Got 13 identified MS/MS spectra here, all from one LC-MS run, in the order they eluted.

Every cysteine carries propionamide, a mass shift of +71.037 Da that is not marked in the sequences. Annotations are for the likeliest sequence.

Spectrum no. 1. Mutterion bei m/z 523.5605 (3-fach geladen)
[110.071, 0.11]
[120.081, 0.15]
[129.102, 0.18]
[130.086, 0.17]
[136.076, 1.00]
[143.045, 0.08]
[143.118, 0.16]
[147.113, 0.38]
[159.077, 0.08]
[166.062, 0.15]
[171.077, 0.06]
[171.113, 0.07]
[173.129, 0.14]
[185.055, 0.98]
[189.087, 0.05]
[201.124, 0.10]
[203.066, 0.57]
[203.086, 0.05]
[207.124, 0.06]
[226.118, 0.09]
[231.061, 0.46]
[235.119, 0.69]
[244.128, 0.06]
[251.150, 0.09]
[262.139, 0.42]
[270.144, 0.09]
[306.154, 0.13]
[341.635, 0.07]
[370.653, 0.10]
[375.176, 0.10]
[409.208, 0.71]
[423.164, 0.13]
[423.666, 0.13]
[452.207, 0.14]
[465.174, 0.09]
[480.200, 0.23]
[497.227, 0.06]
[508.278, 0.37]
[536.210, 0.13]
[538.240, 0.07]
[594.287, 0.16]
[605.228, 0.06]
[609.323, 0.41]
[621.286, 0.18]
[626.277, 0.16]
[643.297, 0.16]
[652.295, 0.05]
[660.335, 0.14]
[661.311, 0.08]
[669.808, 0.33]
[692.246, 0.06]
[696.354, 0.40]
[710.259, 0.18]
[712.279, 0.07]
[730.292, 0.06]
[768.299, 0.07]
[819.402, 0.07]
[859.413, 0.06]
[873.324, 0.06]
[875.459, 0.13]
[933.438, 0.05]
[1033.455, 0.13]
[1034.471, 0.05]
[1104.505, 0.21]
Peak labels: y1 +K (147.113) | y2 +D (262.139) | y3 +F (409.208) | y4 +V (508.278) | y5 +T (609.323) | y6 +S (696.354) | y7 +Y (859.413) | y8 +C (1033.455) | y9 +A (1104.505) | y10++ +H (621.286) | y11++ +P (669.808) | b2 +DD (231.061) | b4 +PH (465.174) | b5 +A (536.210) | b6 +C (710.259) | b7 +Y (873.324) | y1-H2O (129.102) | y1-NH3 (130.086) | y2-H2O (244.128) | b6-H2O (692.246) | a2 (203.066) | internal ST-H2O (171.077) | internal TV-CO (173.129) | internal ST (189.087) | internal TV (201.124) | internal PH-CO (207.124) | internal PH (235.119) | internal PHA (306.154) | internal PHAC (480.200) | internal PHACYS (730.292) | H immonium (110.071) | F immonium (120.081) | Y immonium (136.076)
ID: DDPHACYSTVFDK (99%)

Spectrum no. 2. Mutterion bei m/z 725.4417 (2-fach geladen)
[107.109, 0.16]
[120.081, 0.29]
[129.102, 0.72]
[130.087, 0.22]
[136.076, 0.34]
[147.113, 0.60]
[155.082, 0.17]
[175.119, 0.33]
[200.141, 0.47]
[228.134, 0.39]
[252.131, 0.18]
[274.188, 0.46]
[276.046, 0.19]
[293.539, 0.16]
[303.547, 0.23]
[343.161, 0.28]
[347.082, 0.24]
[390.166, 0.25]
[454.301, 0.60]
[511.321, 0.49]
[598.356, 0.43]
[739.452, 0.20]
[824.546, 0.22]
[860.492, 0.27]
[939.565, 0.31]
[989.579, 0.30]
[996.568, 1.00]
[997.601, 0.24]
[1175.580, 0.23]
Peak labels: y1 +K (147.113) | y4 +PPL (454.301) | y5 +G (511.321) | y6 +S (598.356) | b6 (739.452) | b8 +IS (939.565) | b9 +G (996.568) | y1-H2O (129.102) | y1-NH3 (130.087)
ID: LREILNISGPPLK (90%)

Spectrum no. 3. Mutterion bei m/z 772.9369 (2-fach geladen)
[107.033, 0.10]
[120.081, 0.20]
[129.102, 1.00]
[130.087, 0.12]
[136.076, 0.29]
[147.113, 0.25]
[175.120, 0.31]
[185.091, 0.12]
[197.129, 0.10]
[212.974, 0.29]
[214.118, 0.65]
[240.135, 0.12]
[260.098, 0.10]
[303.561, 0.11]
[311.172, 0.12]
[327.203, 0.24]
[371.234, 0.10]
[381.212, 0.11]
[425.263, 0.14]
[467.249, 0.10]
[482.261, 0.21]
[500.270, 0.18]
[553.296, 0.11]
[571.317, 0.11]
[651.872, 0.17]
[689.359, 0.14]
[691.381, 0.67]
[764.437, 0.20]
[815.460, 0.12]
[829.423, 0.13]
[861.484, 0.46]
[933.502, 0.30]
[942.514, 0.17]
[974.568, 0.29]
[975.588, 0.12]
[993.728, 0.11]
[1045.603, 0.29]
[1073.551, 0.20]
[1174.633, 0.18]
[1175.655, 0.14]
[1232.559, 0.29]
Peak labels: y1 +K (147.113) | y3 +SF (381.212) | y7 (691.381) | y9 +GL (861.484) | y10 +L (974.568) | y11 +A (1045.603) | y12 +E (1174.633) | y13++ +K (651.872) | b3 +ELK (371.234) | b4 +E (500.270) | b5 +A (571.317) | y1-H2O (129.102) | y1-NH3 (130.087) | b4-H2O (482.261) | b5-H2O (553.296) | prec-NH3++ (764.437) | internal AAA (214.118) | internal PAA (240.135) | internal PAAA (311.172) | F immonium (120.081)
ID: ELKEALGLPAAASFK (99%)

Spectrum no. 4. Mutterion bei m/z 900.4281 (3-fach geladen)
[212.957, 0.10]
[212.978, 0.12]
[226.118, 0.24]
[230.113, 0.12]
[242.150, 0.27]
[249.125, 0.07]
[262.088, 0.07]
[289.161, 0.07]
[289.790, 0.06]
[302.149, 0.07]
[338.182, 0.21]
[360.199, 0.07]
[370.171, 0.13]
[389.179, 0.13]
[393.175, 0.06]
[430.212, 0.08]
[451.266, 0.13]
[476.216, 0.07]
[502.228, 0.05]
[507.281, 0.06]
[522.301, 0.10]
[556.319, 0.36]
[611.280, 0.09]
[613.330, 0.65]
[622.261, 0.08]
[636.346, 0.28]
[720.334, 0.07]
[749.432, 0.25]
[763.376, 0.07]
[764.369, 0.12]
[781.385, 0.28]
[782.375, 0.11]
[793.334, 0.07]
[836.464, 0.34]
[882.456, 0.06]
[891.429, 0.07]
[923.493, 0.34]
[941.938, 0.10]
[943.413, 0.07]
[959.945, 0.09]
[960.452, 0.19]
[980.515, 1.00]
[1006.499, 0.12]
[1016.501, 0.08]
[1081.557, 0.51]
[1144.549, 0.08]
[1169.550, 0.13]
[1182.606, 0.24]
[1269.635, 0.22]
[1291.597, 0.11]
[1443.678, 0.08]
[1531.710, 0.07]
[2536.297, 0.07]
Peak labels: y2 +YR (338.182) | y3 +I (451.266) | y4 +A (522.301) | y5 +N (636.346) | y6 +L (749.432) | y7 +S (836.464) | y8 +S (923.493) | y9 +G (980.515) | y10 +T (1081.557) | y11 +T (1182.606) | y12 +S (1269.635) | y13 +C (1443.678) | y17++ (959.945) | b3 +AVA (242.150) | b7 (781.385) | b9 +PQ (1006.499) | b10 +Y (1169.550) | b7-H2O (763.376) | b7-NH3 (764.369) | internal PQ (226.118) | internal TQ (230.113) | internal FT (249.125) | internal SC (262.088) | internal QYP (389.179) | internal TQY (393.175) | internal PQYS (476.216) | y17++ 13C (960.452)
ID: AVAFTQYPQYSCSTTGSSLNAIYR (99%)

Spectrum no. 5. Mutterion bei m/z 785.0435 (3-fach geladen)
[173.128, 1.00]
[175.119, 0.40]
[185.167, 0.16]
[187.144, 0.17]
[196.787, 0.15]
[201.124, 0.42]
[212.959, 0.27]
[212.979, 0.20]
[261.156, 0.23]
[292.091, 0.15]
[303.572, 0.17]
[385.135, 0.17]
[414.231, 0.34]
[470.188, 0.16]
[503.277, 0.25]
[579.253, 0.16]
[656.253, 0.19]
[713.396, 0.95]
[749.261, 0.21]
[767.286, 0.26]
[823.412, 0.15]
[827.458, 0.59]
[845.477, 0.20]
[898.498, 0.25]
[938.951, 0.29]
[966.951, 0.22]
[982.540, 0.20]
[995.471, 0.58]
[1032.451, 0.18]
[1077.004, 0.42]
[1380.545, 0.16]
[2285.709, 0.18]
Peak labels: y1 +R (175.119) | y8 (845.477) | y9 +H (982.540) | y18++ (966.951) | y19++ +G (995.471) | y20++ +Y (1077.004) | b2 +TV (201.124) | a2 (173.128)
ID: TVYGGGCSEMLMAHAVTQLASR (90%)

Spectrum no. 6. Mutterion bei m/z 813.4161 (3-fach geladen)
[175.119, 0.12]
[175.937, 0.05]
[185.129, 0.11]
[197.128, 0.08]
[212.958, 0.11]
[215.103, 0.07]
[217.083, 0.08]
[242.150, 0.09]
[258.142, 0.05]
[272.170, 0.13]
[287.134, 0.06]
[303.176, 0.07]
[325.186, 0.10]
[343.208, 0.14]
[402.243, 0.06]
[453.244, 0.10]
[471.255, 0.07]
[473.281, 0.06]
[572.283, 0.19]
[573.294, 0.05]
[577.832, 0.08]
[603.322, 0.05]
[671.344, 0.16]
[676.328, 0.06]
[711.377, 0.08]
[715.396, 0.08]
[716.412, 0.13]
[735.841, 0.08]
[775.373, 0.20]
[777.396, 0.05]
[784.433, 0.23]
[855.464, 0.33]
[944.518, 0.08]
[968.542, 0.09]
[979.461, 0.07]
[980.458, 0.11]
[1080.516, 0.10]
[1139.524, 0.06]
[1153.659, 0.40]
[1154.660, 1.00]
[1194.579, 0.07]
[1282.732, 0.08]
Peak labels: y1 +R (175.119) | y2 +P (272.170) | y3 +A (343.208) | y5 +ND (572.283) | y6 +V (671.344) | y7 +L (784.433) | y8 +A (855.464) | y9 +L (968.542) | b14++ (735.841) | internal TTLH (453.244)
ID: GLVTTLHEGDDFGQLALVNDAPR (90%)
Apparently also in the isolation window: LAGTQPLEVLEAVQR [z=2] - b2 (185.129) | b3 (242.150) | y2 (303.176) | y3 (402.243) | b5 (471.255) | y4 (473.281) | y10 (1153.659)

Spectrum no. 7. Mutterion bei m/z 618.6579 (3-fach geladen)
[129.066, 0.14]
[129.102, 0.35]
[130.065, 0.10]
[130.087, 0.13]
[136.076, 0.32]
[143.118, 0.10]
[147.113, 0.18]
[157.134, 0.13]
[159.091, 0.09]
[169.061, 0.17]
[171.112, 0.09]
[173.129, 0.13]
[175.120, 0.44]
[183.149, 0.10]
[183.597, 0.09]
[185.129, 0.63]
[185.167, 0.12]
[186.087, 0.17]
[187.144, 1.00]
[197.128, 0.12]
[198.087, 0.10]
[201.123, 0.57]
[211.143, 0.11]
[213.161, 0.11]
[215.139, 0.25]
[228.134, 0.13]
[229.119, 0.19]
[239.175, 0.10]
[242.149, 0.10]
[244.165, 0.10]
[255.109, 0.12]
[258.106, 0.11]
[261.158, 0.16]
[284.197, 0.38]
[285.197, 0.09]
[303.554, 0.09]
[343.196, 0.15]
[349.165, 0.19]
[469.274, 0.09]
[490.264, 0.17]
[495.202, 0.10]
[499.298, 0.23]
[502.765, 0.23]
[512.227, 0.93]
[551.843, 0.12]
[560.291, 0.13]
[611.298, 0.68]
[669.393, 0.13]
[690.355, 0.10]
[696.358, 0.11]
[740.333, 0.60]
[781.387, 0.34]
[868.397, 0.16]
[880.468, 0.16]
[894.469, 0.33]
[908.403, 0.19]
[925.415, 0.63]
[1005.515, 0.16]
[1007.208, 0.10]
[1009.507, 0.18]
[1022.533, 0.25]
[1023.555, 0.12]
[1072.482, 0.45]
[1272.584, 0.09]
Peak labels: y1 +R (175.120) | y2 +C (349.165) | y3 +Y (512.227) | y4 +V (611.298) | y5 +E (740.333) | y6 +Q (868.397) | y7 +G (925.415) | y8 +F (1072.482) | y10 +SL (1272.584) | b2 +IA (185.129) | b3 +V (284.197) | b7 (669.393) | y3-NH3 (495.202) | y7-NH3 (908.403) | a2 (157.134) | internal AV-CO (143.118) | internal AV (171.112) | internal SL-CO (173.129) | internal VI-CO (185.167) | internal GQ (186.087) | internal SL (201.123) | internal VI (213.161) | internal EV (229.119) | internal QE (258.106) | internal LF (261.158) | Y immonium (136.076)
ID: IAVIGQSLFGQEVYCR (99%)

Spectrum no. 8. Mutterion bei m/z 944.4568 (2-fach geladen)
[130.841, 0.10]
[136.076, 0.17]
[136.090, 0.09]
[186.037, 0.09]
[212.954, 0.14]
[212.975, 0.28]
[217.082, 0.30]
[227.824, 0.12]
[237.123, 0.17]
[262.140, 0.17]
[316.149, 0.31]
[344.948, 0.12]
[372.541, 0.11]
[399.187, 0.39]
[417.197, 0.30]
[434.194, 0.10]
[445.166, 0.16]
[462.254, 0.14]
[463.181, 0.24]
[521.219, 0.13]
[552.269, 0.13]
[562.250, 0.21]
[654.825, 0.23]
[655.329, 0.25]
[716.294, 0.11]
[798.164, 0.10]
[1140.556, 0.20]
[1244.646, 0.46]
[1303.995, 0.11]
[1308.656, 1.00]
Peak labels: y2 +DK (262.140) | y4 +SI (462.254) | y10 (1140.556) | y12 +PA (1308.656) | y12++ (654.825) | b2 +TD (217.082) | b3 +V (316.149) | b4 +T (417.197) | y12-CH4SO (1244.646) | b4-H2O (399.187) | b5-H2O (562.250) | Y immonium (136.076) | y12++ 13C (655.329)
ID: TDVTYPAGFM(ox)DVISIDK (90%)

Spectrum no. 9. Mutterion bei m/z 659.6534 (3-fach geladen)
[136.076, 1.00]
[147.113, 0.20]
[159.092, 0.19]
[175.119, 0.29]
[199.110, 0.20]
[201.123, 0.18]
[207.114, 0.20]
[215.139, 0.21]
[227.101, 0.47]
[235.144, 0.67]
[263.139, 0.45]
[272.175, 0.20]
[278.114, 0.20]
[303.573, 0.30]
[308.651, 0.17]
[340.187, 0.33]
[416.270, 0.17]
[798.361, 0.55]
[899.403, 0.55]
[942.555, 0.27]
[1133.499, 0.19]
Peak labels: y1 +K (147.113) | y7 (798.361) | y8 +T (899.403) | y10 +SF (1133.499) | b2 +YV (263.139) | a2 (235.144) | internal IS (201.123) | internal EP (227.101) | internal LEP (340.187) | Y immonium (136.076)
ID: YVLEPEISFTSDNSFTK (90%)

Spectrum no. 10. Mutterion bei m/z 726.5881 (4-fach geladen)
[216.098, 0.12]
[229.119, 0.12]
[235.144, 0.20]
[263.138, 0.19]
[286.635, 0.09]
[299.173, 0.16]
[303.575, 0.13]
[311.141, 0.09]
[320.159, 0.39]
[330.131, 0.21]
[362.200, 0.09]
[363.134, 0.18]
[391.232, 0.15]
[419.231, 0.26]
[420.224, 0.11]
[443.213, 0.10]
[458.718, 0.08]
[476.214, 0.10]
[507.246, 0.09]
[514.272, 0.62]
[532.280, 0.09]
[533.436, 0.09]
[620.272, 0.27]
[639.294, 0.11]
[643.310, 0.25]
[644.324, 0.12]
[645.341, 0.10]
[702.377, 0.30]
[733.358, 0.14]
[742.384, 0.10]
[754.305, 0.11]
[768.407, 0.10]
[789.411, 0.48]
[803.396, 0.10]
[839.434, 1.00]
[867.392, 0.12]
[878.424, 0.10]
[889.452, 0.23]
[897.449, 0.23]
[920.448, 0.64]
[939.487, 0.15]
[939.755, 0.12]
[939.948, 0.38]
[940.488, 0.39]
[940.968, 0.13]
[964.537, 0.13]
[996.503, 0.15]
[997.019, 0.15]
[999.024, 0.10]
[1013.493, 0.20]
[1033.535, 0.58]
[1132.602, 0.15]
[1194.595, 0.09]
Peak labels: y4 (514.272) | y5 +E (643.310) | y6 +V (742.384) | y7 +P (839.434) | y7++ (420.224) | y8 +C (1013.493) | y8++ (507.246) | b2 +SQ (216.098) | b3 +M(ox) (363.134) | b4 +I (476.214) | b6 +YD (754.305) | b7 +I (867.392) | b7-CH4SO (803.396)
ID: SQM(ox)IYDIIDNSQGFYVCPVEPQNR (90%)
Apparently also in the isolation window: VDDLLELYM(ox)GIR [z=2] - b3 (330.131) | b4 (443.213) | y6 (768.407) | y7 (897.449)

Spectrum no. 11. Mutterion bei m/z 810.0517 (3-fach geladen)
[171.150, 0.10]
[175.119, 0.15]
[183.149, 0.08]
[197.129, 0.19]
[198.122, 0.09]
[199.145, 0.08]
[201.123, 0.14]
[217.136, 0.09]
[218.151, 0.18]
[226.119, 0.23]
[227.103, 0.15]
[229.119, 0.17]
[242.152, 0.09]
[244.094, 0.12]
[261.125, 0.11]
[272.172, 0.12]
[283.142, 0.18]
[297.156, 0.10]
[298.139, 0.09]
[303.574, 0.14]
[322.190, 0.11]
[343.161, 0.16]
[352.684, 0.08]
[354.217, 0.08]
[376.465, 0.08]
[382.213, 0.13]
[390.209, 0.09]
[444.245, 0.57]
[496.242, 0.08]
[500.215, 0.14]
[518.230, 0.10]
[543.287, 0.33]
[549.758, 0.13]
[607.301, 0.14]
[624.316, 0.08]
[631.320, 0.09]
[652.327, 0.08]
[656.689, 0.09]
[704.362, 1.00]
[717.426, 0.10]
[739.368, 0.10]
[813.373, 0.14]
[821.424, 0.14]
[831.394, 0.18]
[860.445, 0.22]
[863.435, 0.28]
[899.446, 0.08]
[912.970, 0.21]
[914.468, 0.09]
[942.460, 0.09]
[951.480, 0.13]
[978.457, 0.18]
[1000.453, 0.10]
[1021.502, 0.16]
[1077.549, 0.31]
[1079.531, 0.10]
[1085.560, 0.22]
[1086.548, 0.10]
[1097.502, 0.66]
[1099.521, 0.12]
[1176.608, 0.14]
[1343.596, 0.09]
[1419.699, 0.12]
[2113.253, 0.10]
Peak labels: y2 +AK (218.151) | y4 +PE (444.245) | y5 +Y (607.301) | y6 +P (704.362) | y6++ (352.684) | y8 +GV (860.445) | y10 +PQ (1085.560) | y10++ (543.287) | b5 (518.230) | b6 +L (631.320) | b8 +EA (831.394) | b9 +F (978.457) | b12 +YSD (1343.596) | y2-NH3 (201.123) | b5-H2O (500.215) | b8-H2O (813.373) | internal PQG (283.142) | internal PEA (298.139)
ID: SGPFELEAFYSDPQGVPYPEAK (90%)
Apparently also in the isolation window: MKETAEAFLGYTVTNAVITVPAYFNDSQR [z=4] - y1 (175.119) | y3 (390.209) | y8 (1000.453) | b9 (1021.502) | y9 (1097.502)

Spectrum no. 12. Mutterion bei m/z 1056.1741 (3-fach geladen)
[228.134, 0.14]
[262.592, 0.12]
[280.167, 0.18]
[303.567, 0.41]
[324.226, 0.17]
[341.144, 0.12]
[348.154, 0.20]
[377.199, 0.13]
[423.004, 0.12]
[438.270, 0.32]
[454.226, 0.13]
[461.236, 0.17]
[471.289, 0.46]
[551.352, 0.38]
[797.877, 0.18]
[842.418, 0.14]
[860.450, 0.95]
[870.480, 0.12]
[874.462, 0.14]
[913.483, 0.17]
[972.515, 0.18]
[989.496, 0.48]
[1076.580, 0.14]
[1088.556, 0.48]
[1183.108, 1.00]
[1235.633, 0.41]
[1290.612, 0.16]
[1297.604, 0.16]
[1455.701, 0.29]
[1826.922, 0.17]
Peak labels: y3 +ETK (377.199) | y7 (860.450) | y8 +E (989.496) | y9 +V (1088.556) | y10 +F (1235.633) | y12 +GY (1455.701) | y23++ (1297.604) | b9 (870.480) | b4-H2O (341.144) | b5-H2O (454.226)
ID: SSPSLTILAGGHCDDSVGYFVEPCIVETK (90%)

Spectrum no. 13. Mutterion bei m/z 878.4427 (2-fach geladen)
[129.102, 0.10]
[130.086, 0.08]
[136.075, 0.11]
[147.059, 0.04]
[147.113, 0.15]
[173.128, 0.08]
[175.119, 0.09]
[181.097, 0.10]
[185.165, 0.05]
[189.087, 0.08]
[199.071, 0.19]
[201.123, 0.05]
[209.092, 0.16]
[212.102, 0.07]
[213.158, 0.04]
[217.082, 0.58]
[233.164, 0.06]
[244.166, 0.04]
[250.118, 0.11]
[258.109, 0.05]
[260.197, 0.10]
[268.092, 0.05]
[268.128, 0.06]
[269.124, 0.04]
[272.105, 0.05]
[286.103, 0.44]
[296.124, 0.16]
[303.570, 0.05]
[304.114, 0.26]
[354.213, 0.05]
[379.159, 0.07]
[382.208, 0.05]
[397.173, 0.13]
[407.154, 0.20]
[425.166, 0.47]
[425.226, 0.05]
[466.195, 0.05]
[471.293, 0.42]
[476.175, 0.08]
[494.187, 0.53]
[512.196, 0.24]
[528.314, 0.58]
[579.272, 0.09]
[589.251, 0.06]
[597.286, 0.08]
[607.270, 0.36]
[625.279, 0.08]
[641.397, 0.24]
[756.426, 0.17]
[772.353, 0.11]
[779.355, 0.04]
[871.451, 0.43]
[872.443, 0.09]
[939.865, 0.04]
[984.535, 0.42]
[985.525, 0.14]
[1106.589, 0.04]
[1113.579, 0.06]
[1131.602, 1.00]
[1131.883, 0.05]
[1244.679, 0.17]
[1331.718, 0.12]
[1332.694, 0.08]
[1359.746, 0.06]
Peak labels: y1 +K (147.113) | y2 +L (260.197) | y4 +PN (471.293) | y5 +G (528.314) | y6 +L (641.397) | y7 +D (756.426) | y8 +D (871.451) | y9 +L (984.535) | y10 +F (1131.602) | y11 +I (1244.679) | y12 +S (1331.718) | b2 +(pyro)-QP (209.092) | b3 +S (296.124) | b4 +E (425.166) | b5 +S (512.196) | b6 +I (625.279) | b7 +F (772.353) | y1-H2O (129.102) | y1-NH3 (130.086) | b4-H2O (407.154) | b5-H2O (494.187) | b6-H2O (607.270) | a2 (181.097) | a3 (268.128) | a4 (397.173) | a6 (597.286) | internal SI-CO (173.128) | internal SE-CO (189.087) | internal SE-H2O (199.071) | internal SI (201.123) | internal PN (212.102) | internal SE (217.082) | internal GPN (269.124) | internal SES-H2O (286.103) | internal SES (304.114) | internal LGPN (382.208)
ID: (pyro)-QPSESIFLDDLGPNLK (99%)

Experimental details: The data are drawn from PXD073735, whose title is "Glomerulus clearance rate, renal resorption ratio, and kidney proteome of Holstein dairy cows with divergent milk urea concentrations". The origin of the sample is Bos taurus. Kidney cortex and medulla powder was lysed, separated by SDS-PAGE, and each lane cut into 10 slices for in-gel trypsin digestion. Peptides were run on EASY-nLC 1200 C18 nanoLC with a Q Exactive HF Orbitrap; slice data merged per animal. Conditions of this sample: strain: German Holstein; material: kidney cortex and medulla; medium: total mixed ration, 15% crude protein. Protease: trypsin. The peptides were measured on Q Exactive HF.